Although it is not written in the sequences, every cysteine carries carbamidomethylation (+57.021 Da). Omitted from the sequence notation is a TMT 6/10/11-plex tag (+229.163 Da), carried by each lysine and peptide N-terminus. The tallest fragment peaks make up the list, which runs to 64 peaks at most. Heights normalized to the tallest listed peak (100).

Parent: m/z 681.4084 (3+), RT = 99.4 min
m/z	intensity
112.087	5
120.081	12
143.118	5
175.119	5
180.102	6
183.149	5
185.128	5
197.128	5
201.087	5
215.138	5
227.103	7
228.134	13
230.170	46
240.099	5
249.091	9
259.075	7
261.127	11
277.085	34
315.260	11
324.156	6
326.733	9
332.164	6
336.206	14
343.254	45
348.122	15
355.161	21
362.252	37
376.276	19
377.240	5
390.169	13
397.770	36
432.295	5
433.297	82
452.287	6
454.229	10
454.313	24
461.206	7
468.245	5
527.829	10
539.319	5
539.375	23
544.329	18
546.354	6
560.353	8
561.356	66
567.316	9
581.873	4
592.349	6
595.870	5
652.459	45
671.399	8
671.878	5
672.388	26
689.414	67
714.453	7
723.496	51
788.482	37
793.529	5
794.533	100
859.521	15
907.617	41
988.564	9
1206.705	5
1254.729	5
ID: IPVLAALM[Oxidation]EAVQQGK (0.99)
Modified residues: oxidation on M8 | Chemical formula: C86[13C]8H162N20[15N]2O25S | Theoretical neutral mass: 2041.2011 Da | Error: +1.1 ppm | Neutral mass: 2041.203 Da
Labelled peaks:
- internal LA, 185.13
- internal PV, 197.13
- internal EA, 201.09
- internal VQ, 228.13
- intact tag, 230.17
- internal M[Oxidation]E-CO, 249.09
- internal M[Oxidation]E-H2O, 259.08
- internal LM[Oxidation], 261.13
- internal M[Oxidation]E, 277.09
- a1, 315.26
- internal ALM[Oxidation], 332.16
- b1, 343.25
- internal M[Oxidation]EA, 348.12
- y1, 376.28
- internal LM[Oxidation]E, 390.17
- y2, 433.30
- internal PVLAA, 452.29
- internal ALM[Oxidation]E, 461.21
- b3, 539.38
- y3-NH3, 544.33
- y3, 561.36
- b4, 652.46
- y4-H2O, 671.40
- y4-NH3, 672.39
- y4, 689.41
- b5, 723.50
- y5, 788.48
- b6, 794.53
- y6, 859.52
- b7, 907.62
- y7, 988.56
- b10, 1254.73

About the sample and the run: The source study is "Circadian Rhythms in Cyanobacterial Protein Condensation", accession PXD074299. Species of origin: Synechococcus elongatus PCC 7942 = FACHB-805. Experimental condition: strain: PCC 7942; time: dusk; extract: insoluble pellet fraction. The peptides result from digestion with trypsin. Tandem mass spectra were obtained on Orbitrap Fusion Lumos by means of HCD fragmentation.